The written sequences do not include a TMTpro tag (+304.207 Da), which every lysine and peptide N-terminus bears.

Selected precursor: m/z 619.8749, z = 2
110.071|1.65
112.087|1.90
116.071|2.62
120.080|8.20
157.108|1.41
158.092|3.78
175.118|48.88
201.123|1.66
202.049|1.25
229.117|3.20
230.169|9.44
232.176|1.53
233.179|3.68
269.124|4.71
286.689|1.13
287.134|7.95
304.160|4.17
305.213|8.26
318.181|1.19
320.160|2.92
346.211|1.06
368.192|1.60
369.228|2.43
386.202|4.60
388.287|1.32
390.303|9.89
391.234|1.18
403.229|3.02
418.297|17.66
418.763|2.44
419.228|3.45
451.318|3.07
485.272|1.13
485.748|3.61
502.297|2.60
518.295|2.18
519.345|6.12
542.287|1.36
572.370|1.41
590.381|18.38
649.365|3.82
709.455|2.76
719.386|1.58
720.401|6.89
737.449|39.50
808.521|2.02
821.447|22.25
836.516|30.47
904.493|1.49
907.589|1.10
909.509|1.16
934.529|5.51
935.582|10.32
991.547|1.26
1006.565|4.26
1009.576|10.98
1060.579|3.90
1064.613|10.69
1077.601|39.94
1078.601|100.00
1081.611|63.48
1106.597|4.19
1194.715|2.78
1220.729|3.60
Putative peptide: ITAFVVER
Assignment confidence: 0.99
Modified residues: only the fixed ones; Chemical formula: C51[13C]7H96N12[15N]2O15; Calculated monoisotopic mass: 1237.7355 Da; Explained intensity: 48%; Bond coverage: 7 of 7; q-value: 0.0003; Precursor neutral mass: 1237.735 Da
Fragment assignments: 175.118 -> y1, 737.449 -> b4, 836.516 -> b5, 821.447 -> y7, 590.381 -> b3, 418.297 -> b1, 935.582 -> b6, 390.303 -> a1, 305.213 -> tag ion, 120.080 -> imm(F), 287.134 -> y2-NH3, 720.401 -> y6, 519.345 -> b2, 386.202 -> y3-NH3, 304.160 -> y2, 649.365 -> y5, 158.092 -> y1-NH3, 419.228 -> TAFV internal, 229.117 -> VE internal, 403.229 -> y3, 320.160 -> TAF internal, 709.455 -> a4, 502.297 -> y4, 808.521 -> a5, 112.087 -> imm(R-NH3), 201.123 -> VE-CO internal, 572.370 -> b3-H2O, 157.108 -> y1-H2O, 318.181 -> AFV internal, 485.272 -> y4-NH3, 907.589 -> a6, 346.211 -> FVV internal

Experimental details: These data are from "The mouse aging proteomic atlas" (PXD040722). Sample from Mus musculus. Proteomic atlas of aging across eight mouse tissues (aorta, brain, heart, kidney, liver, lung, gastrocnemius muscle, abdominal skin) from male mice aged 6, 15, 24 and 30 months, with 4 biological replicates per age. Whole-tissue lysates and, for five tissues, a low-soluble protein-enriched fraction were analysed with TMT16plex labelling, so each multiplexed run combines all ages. Experimental condition: strain: C57BL/6J; genotype: wild type; mixed in run: ages 6, 15, 24 and 30 months. Protein cleavage by trypsin. Instrument for these spectra: Orbitrap Fusion Lumos.